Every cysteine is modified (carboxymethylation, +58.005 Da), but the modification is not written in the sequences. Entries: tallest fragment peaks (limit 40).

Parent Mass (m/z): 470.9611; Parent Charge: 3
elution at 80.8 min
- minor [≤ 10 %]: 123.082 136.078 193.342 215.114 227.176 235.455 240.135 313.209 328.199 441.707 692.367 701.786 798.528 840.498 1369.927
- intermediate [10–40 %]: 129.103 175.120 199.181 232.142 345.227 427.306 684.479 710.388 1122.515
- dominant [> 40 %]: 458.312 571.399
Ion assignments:
175.120 → y1
232.142 → y2
345.227 → y3
458.312 → y4
571.399 → y5
684.479 → y6
798.528 → y7
840.498 → b7
215.114 → y2-NH3
328.199 → y3-NH3
240.135 → b2-H2O
199.181 → internal LL-CO
227.176 → internal LL
Top candidate: EKELLNIILLGR
Est. probability: 0.98
Runners-up: none in contention
Modified residues: none; Elemental formula: C64H115N17O18; Monoisotopic mass: 1409.8606 Da; Precursor error: +0.6 ppm; Explained intensity: 68%; Protein: GTPase IMAP family member 8 (Gimap8, Q75N62); Location: 472-483; Organism: Mus musculus; Observed mass: 1409.861 Da; Residues the ladder does not order: E1-L5

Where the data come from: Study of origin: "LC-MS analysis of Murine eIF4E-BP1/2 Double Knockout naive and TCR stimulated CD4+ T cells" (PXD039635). The sample was sourced from Mus musculus. The sample: material: CD4+ T cells. Proteins were digested with trypsin. Spectra were acquired on Orbitrap Fusion.